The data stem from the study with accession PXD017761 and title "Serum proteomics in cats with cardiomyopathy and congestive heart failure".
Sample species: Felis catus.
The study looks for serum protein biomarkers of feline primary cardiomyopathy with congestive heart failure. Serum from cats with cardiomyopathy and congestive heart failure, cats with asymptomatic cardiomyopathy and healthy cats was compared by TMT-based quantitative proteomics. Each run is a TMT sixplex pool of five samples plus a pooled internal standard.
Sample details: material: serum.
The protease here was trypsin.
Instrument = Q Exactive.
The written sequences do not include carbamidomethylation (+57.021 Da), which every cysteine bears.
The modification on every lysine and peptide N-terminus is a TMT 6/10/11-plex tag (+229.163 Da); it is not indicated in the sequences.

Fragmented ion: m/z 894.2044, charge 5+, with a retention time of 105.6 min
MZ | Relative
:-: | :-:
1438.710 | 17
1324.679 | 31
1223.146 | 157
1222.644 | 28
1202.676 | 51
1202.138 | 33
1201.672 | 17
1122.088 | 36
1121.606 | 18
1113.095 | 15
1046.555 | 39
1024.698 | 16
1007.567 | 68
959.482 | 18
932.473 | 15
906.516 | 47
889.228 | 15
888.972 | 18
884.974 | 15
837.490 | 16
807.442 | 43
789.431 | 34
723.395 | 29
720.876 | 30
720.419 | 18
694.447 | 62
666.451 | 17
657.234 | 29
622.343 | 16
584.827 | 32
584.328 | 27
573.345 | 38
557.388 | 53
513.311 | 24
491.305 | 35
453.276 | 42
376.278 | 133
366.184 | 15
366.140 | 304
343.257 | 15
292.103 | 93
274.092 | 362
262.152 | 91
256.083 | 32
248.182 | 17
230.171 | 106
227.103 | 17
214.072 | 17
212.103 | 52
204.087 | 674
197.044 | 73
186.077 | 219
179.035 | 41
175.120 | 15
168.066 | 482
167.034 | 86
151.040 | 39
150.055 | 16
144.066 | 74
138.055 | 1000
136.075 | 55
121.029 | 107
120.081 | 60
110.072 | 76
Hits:
  ETLFSVTPGLNMTMDK plus an N-glycan near 2223 Da; its composition is open, taking the precursor as the M+2 isotope peak [strong]
Measured neutral mass: 4465.986 Da
Peak labels:
* 376.278 = y1+ +K
* 491.305 = y2+ +D
* 622.343 = y3+ +M
* 723.395 = y4+ +T
* 573.345 = b3+ +ETL
* 720.419 = b4+ +F
* 807.442 = b5+ +S
* 906.516 = b6+ +V
* 1007.567 = b7+ +T
* 789.431 = b5-H2O+
* 138.055 = HexNAc fragment
* 144.066 = HexNAc fragment
* 168.066 = HexNAc-2H2O
* 186.077 = HexNAc-H2O
* 204.087 = HexNAc
* 366.140 = HexHexNAc
* 1121.606 = Y0++
* 1223.146 = Y1++
* 1324.679 = Y2++
* 120.081 = Imm-F
* 230.171 = cleaved tag